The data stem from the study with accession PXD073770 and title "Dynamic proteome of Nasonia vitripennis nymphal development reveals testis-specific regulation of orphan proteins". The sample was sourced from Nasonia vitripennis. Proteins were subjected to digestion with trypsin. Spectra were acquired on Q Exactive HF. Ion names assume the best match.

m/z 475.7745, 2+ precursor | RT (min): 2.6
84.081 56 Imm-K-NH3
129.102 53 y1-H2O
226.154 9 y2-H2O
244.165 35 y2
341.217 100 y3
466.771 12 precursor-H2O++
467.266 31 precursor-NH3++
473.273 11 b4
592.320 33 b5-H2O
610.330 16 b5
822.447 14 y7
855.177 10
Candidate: KTDKHPPK - 0.99
Molecular formula: C42H71N13O12; Error: -0.1 ppm; Backbone bonds with an ion: 4 of 7